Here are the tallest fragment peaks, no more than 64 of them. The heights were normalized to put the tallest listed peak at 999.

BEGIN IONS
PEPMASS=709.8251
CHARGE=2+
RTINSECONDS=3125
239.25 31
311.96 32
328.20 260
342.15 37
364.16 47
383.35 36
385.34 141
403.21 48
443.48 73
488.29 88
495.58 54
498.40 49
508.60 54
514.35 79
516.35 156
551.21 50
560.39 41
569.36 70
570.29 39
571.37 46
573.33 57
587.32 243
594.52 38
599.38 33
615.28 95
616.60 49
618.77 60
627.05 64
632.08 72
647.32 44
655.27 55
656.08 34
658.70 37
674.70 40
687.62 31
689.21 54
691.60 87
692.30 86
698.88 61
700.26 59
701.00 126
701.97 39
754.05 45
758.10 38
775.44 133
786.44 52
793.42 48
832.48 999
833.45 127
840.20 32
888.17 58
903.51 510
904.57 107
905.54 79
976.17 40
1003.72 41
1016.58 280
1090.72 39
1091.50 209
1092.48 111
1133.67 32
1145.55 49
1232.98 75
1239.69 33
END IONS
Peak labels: y2 328.20; y4 514.35; y5 615.28; y6 775.44; y7 832.48; y8 903.51; y9 1016.58; y10 1145.55; y10^2+ 573.33; b3 403.21; b4 516.35; b5 587.32; b10 1091.50; b3-H2O 385.34; b4-H2O 498.40; b5-H2O 569.36; b7-H2O 786.44; a4 488.29; p-H2O^2+ 701.00; y7 isotope 833.45; y8 isotope 904.57; b10 isotope 1092.48
What it could be: {"WSELAGC[Carbamidomethyl]TADFR[Label:13C(6)]": "near certain"}
PTMs: carbamidomethylation on C7 and a heavy SILAC label on R12
Elemental formula: C55[13C]6H89N17O20S
Monoisotopic mass: 1417.6392 Da
Backbone bonds with an ion: 8 of 11
Protein match: Vesicular integral-membrane protein VIP36 (Lman2, Q9DBH5)
Species: Mus musculus
Neutral mass: 1417.636 Da

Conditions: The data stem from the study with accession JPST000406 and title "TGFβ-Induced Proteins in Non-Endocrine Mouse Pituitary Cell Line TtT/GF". Sample organism: Mus musculus. The digest was prepared with trypsin. Instrument: LTQ Orbitrap. Fragment masses are of low resolution, good to about 0.5 m/z.